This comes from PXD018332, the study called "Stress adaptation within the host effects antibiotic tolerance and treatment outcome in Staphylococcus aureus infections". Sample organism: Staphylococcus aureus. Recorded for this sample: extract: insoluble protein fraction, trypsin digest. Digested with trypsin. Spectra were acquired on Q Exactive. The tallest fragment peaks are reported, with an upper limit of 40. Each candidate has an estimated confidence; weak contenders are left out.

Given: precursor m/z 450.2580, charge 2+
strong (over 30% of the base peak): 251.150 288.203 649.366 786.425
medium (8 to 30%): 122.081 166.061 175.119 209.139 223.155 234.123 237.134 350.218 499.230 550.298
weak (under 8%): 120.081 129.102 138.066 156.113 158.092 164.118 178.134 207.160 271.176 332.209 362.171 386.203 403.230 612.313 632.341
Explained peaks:
m/z 175.119: y1 +R
m/z 288.203: y2 +I
m/z 403.230: y3 +D
m/z 550.298: y4 +F
m/z 649.366: y5 +V
m/z 786.425: y6 +H
m/z 251.150: b2 +IH
m/z 350.218: b3 +V
m/z 612.313: b5 +FD
m/z 158.092: y1-NH3
m/z 271.176: y2-NH3
m/z 386.203: y3-NH3
m/z 632.341: y5-NH3
m/z 332.209: b3-H2O
m/z 223.155: a2
m/z 209.139: HV-CO internal
m/z 237.134: HV internal
m/z 362.171: VFD internal
m/z 499.230: HVFD internal
m/z 120.081: imm(F)
First choice: IHVFDIR
ID confidence: 99%
PTMs: none; Theoretical neutral mass: 898.5025 Da; Precursor error: -1.2 ppm; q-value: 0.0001; Protein match: Putative formate dehydrogenase SAV2309 (SAV2309, Q931G2); Residues whose order the peaks leave open: none